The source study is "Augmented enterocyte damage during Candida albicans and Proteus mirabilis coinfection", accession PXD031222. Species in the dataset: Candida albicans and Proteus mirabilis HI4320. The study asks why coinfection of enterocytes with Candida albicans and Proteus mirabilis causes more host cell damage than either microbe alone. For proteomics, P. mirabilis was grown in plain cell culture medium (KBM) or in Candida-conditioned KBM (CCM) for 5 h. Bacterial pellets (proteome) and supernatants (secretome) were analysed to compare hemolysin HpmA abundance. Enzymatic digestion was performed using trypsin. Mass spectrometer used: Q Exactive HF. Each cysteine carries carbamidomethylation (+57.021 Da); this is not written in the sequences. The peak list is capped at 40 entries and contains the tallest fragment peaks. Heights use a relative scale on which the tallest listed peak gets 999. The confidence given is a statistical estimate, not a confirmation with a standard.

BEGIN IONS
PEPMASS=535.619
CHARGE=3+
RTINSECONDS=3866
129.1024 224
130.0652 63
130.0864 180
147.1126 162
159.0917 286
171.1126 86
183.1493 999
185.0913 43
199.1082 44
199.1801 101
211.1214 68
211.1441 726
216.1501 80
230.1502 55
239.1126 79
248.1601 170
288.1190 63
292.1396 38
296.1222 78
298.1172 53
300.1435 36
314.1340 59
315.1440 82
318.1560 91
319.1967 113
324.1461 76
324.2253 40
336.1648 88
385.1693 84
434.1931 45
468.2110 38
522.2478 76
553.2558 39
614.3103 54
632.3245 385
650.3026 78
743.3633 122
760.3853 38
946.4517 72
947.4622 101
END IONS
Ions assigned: 147.1126 -> y1 +K, 248.1601 -> y2 +T, 319.1967 -> y3 +A, 632.3245 -> y6 +PSE, 760.3853 -> y7 +Q, 211.1441 -> b2 +PL, 324.2253 -> b3 +I, 129.1024 -> y1-18, 130.0864 -> y1-17, 230.1502 -> y2-18, 614.3103 -> y6-18, 743.3633 -> y7-17, 183.1493 -> a2, 171.1126 -> int(PT-28), 185.0913 -> int(PS), 199.1082 -> int(PT), 239.1126 -> int(TH), 288.1190 -> int(SEA), 296.1222 -> int(PSE-18), 314.1340 -> int(PSE), 315.1440 -> int(WQ), 318.1560 -> int(PTH-18), 324.1461 -> int(HW), 336.1648 -> int(PTH), 385.1693 -> int(PSEA), 522.2478 -> int(PTHW), 650.3026 -> int(PTHWQ), 159.0917 -> imm(W)
Best match: PLIPTHWQPSEATK (prob. 0.99)
Chemical formula: C74H113N19O21; Monoisotopic mass: 1603.8358 Da; Share of listed intensity explained: 86%; Cleavages seen: 7 of 13; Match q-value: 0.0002; From protein: Phosphoenolpyruvate carboxylase (ppc, B4F183); Residues: 438-451; Observed mass: 1603.835 Da